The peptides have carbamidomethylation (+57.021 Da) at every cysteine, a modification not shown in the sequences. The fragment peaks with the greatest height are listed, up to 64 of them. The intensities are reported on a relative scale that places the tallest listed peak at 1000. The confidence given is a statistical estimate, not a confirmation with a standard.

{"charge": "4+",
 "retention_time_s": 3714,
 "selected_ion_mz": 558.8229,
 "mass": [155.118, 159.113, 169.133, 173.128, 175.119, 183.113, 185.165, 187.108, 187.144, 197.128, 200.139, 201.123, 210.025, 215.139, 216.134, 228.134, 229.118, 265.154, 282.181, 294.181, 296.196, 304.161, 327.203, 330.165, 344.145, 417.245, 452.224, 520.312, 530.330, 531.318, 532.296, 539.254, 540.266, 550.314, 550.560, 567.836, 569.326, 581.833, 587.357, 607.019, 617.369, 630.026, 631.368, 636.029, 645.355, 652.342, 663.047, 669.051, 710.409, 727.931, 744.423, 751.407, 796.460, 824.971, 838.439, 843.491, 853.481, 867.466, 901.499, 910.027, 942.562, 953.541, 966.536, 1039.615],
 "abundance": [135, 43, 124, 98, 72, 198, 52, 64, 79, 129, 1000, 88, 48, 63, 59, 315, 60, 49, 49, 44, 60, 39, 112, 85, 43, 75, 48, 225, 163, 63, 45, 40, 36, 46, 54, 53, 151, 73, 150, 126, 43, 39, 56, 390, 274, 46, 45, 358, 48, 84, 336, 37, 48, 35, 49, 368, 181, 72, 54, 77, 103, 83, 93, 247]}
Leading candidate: NLVSLGGHSISKPVVVDLLER 0.99
PTMs: none
Chemical formula: C99H170N28O30
Theoretical neutral mass: 2231.2638 Da
Bond coverage: 16 of 20
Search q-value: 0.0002
Organism: Homo sapiens
Stretches of unproven order: N1-L2, S9-K12
Peaks accounted for:
ion	m/z
int VS-CO	159.113
int PV-CO	169.133
int SL-CO	173.128
y1	175.119
int SL-H2O	183.113
int VS	187.108
int PV	197.128
a2	200.139
int SL	201.123
int SK	216.134
b2	228.134
int DL	229.118
int PVV	296.196
y2	304.161
b3	327.203
y3	417.245
y9(2+)	520.312
y4	530.330
y15(3+)	550.314
y16(3+)	569.326
y17(3+)	607.019
y18(3+)	636.029
y5	645.355
y19(3+)	669.051
y13(2+)	727.931
y6	744.423
y14(2+)	796.460
y15(2+)	824.971
y7	843.491
y16(2+)	853.481
y17(2+)	910.027
y8	942.562
y18(2+)	953.541
y9	1039.615

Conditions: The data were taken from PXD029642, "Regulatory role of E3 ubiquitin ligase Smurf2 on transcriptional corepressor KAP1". The biological material was derived from Homo sapiens. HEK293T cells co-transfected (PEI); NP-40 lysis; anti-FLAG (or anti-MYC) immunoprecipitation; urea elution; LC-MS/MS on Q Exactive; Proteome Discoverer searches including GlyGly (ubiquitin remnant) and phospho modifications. Enzyme used for proteolysis: trypsin. Fragmentation: HCD; instrument: Q Exactive.